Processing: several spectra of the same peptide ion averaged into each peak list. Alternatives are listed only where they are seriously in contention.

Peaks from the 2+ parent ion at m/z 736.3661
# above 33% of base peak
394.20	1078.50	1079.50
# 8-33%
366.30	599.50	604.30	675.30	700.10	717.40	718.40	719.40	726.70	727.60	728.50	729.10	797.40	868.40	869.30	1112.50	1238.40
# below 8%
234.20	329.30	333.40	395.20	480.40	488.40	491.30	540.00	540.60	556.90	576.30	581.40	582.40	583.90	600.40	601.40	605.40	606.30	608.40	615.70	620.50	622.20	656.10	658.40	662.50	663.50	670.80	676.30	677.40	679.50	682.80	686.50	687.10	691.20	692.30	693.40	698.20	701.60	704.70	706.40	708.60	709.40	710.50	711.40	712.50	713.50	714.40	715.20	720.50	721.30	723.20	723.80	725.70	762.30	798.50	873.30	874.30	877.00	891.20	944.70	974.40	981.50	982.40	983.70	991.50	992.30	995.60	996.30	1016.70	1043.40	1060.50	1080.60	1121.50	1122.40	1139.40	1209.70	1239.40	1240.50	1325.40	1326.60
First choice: C[Pyro-carbamidomethyl]LHPLASETFVSK [99%]
Mods: cyclised carbamidomethylation on C1; Cleavages seen: 8 of 12; Source protein: Four and a half LIM domains protein 1 (Fhl1, Q9WUH4); Position in protein: 71-83; Species: Rattus norvegicus; Order taken from the database: C1-H3, F10-V11, S12-K13
What each peak is:
y2+: 234.20
b3+: 394.20
b3+ isotope: 395.20
y4+: 480.40
a5+: 576.30
y5+: 581.40
y5+ isotope: 582.40
y11-H2O++: 599.50
b5+: 604.30
b5+ isotope: 605.40
b6+: 675.30
b6+ isotope: 676.30
y6-H2O+: 692.30
precursor-H2O++: 727.60
b7+: 762.30
y7+: 797.40
y7+ isotope: 798.50
y8+: 868.40
y8+ isotope: 869.30
b8-H2O+: 873.30
b9-H2O+: 974.40
y9+: 981.50
y9+ isotope: 982.40
y10+: 1078.50
y10+ isotope: 1079.50
b10-H2O+: 1121.50
b10-H2O+ isotope: 1122.40

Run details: The sample was obtained from Rattus norvegicus. Fragmented by CID. Low-resolution MS/MS; allow 0.5 m/z on fragment masses.